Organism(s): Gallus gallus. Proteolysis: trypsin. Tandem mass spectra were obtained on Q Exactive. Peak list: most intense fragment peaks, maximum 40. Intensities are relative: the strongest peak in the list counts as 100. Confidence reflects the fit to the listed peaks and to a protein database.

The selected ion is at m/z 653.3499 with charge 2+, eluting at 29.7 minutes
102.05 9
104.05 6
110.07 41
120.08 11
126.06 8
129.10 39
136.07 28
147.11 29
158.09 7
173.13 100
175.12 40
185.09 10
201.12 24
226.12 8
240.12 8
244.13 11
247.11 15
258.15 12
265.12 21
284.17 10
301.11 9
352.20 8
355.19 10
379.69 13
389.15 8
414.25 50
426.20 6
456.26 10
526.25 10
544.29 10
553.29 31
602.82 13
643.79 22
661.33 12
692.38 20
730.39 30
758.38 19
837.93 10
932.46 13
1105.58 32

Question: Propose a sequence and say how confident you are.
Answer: TVGENLHVTAHK
Match probability: 99%
Lower-ranked matches: none

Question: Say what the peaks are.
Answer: 110.07 [H immonium]; 173.13 [a2]; 201.12 [b2]; 258.15 [b3]; 284.17 [y2]; 301.11 [internal GEN]; 456.26 [y4]; 544.29 [y10-H2O++]; 553.29 [y10++]; 602.82 [y11++]; 692.38 [y6]; 1105.58 [y10]

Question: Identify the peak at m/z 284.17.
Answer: The m/z 284.17 peak is y2, meaning the last 2 residues (HK), charge 1+.

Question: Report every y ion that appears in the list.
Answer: y2, y4, y6, y10 and y11.

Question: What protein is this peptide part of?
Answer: Tyrosine-protein phosphatase non-receptor type 1 (PTPN1, O13016), residues 378 to 389.